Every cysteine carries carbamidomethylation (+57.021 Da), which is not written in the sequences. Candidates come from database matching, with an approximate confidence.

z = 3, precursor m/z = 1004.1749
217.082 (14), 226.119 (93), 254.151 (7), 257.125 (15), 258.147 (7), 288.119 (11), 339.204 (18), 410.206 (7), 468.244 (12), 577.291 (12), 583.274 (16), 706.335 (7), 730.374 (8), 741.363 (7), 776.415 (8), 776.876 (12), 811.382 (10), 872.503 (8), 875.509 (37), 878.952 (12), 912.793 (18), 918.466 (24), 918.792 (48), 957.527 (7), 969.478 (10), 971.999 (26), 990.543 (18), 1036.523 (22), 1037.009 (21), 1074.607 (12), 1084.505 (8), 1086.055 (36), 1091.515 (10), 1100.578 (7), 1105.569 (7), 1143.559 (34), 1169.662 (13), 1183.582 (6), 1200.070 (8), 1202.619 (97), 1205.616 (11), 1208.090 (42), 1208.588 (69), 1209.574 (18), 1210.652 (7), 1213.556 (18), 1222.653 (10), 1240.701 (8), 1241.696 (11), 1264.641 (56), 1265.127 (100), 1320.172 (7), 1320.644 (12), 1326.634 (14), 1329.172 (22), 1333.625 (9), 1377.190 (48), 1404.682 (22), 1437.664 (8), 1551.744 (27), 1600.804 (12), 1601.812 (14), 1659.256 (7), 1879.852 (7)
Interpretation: TGVPQIEDVEWRPVSDPDDVNFLNIR
Estimated confidence: 0.99
Elemental formula: C133H204N36O44 | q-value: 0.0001
Fragment matches: 254.151 int. GVP; 258.147 b3; 339.204 int. PQI; 583.274 int. PQIED; 875.509 y7; 878.952 y15^2; 918.466 y23^3; 918.792 y23^3 M+1; 971.999 y16^2; 990.543 y8; 1036.523 y17^2; 1086.055 y18^2; 1105.569 y9; 1143.559 y19^2; 1202.619 y10; 1208.090 y20^2; 1208.588 y20^2 M+1; 1264.641 y21^2; 1377.190 y23^2; 1404.682 y12; 1600.804 y14; 1601.812 y14 M+1

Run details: The sample was digested using trypsin. Method used for fragmentation: HCD.